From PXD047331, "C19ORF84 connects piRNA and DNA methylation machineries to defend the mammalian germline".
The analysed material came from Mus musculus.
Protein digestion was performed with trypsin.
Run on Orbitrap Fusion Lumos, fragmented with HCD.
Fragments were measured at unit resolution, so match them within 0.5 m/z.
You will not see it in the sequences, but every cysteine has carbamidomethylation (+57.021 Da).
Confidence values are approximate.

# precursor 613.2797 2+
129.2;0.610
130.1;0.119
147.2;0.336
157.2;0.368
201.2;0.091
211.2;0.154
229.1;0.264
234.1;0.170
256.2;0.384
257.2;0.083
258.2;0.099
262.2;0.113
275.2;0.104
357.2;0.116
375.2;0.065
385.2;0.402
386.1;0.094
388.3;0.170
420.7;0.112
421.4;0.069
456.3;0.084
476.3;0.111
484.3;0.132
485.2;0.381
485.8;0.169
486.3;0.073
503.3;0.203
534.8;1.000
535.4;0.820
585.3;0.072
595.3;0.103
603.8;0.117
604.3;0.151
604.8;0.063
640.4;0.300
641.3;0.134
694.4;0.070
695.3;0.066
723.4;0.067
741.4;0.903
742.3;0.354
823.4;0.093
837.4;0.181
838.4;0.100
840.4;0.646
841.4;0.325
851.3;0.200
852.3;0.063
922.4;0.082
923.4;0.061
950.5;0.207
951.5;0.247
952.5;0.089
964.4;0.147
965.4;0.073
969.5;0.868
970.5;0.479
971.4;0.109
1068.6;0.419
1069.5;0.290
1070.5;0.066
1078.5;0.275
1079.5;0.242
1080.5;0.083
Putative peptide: QQAQEHEAER (prob. 0.40); else NFINDEM[+15.9949]QAK (prob. 0.10); else QQQAEHEAER (prob. 0.05); else none of these (prob. 0.45)
Measured neutral mass: 1224.545 Da
Peak assignments, assuming the first:
129.2;0.610 unknown
130.1;0.119 unknown
147.2;0.336 unknown
157.2;0.368 y1-H2O
201.2;0.091 unknown
211.2;0.154 unknown
229.1;0.264 a2
234.1;0.170 unknown
256.2;0.384 unknown
257.2;0.083 unknown
258.2;0.099 unknown
262.2;0.113 unknown
275.2;0.104 unknown
357.2;0.116 y3-H2O
375.2;0.065 y3
385.2;0.402 unknown
386.1;0.094 unknown
388.3;0.170 unknown
420.7;0.112 unknown
421.4;0.069 unknown
456.3;0.084 b4
476.3;0.111 unknown
484.3;0.132 unknown
485.2;0.381 y8++
485.8;0.169 unknown
486.3;0.073 unknown
503.3;0.203 unknown
534.8;1.000 unknown
535.4;0.820 unknown
585.3;0.072 b5
595.3;0.103 unknown
603.8;0.117 unknown
604.3;0.151 precursor-H2O++
604.8;0.063 unknown
640.4;0.300 unknown
641.3;0.134 unknown
694.4;0.070 a6
695.3;0.066 unknown
723.4;0.067 unknown
741.4;0.903 unknown
742.3;0.354 unknown
823.4;0.093 unknown
837.4;0.181 unknown
838.4;0.100 unknown
840.4;0.646 unknown
841.4;0.325 unknown
851.3;0.200 b7
852.3;0.063 b7 isotope
922.4;0.082 b8
923.4;0.061 b8 isotope
950.5;0.207 unknown
951.5;0.247 y8-H2O
952.5;0.089 y8-H2O isotope
964.4;0.147 unknown
965.4;0.073 unknown
969.5;0.868 y8
970.5;0.479 y8 isotope
971.4;0.109 unknown
1068.6;0.419 unknown
1069.5;0.290 unknown
1070.5;0.066 unknown
1078.5;0.275 unknown
1079.5;0.242 unknown
1080.5;0.083 unknown